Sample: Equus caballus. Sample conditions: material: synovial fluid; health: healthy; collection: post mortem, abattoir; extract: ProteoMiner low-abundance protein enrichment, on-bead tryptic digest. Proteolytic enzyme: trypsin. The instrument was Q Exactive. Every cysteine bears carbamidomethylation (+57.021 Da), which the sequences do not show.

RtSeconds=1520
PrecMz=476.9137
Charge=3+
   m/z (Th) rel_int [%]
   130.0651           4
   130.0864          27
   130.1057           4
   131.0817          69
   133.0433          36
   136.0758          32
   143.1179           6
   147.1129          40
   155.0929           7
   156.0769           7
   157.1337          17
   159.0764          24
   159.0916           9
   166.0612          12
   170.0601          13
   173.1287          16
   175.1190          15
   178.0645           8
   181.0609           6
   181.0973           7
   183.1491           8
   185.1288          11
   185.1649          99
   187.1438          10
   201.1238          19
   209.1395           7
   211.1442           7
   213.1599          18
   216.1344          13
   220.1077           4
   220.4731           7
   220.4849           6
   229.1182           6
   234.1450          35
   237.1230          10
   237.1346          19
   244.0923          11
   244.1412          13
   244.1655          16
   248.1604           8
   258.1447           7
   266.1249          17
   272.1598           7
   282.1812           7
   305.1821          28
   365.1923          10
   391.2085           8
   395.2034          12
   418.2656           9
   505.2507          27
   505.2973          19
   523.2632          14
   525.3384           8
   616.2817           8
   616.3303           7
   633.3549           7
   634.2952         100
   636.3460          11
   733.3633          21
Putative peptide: SAVHQLCQSLASK, firm, 99%
Chemical formula: C59H101N19O20S | Monoisotopic mass: 1427.7191 Da | Precursor error: +0.1 ppm | Explained intensity: 41% | Bond coverage: 11 of 12 | Precursor neutral mass: 1427.719 Da | Order not shown by the fragments: S1-A2
Ion assignments: 147.1129 = y1 +K; 234.1450 = y2 +S; 305.1821 = y3 +A; 418.2656 = y4 +L; 505.2973 = y5 +S; 633.3549 = y6 +Q; 159.0764 = b2 +SA; 258.1447 = b3 +V; 395.2034 = b4 +H; 523.2632 = b5 +Q; 636.3460 = b6 +L; 130.0864 = y1-NH3; 216.1344 = y2-H2O; 201.1238 = y4-NH3²⁺; 616.3303 = y6-NH3; 505.2507 = b5-H2O; 131.0817 = a2; 272.1598 = internal-SLA; 365.1923 = internal-VHQ; 133.0433 = immonium C(cam)